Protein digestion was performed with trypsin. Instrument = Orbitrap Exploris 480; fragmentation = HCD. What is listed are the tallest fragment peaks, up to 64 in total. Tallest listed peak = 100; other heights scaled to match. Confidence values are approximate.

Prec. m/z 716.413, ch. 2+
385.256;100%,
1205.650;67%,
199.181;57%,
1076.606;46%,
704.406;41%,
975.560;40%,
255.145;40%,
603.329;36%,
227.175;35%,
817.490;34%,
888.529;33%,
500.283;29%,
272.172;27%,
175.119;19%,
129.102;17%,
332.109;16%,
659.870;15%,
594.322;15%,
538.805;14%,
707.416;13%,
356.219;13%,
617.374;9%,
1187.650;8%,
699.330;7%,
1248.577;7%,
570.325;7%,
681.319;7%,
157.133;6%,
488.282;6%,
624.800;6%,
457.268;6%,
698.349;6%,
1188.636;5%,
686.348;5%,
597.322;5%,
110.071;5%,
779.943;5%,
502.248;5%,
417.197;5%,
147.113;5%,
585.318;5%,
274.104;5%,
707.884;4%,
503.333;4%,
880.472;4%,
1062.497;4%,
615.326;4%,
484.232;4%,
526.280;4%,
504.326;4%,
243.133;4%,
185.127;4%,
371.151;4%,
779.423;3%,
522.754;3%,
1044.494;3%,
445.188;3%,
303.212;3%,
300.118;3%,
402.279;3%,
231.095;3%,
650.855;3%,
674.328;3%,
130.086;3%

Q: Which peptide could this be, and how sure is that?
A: LIETSALSNTVKR [confident]

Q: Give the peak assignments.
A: int AL-CO 157.133; y1 175.119; int AL 185.127; a2 199.181; b2 227.175; int ET 231.095; int IE 243.133; y2 303.212; b3 356.219; y3-NH3 385.256; y3 402.279; b4 457.268; y9(2+) 488.282; y4 503.333; y10(2+) 538.805; y11-H2O(2+) 594.322; b6-H2O 597.322; y11(2+) 603.329; y5 617.374; y12(2+) 659.870; y6 704.406; y7 817.490; y8 888.529; y9 975.560; y10 1076.606; y11-H2O 1187.650; y11 1205.650

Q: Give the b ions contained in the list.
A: b2, b3 and b4.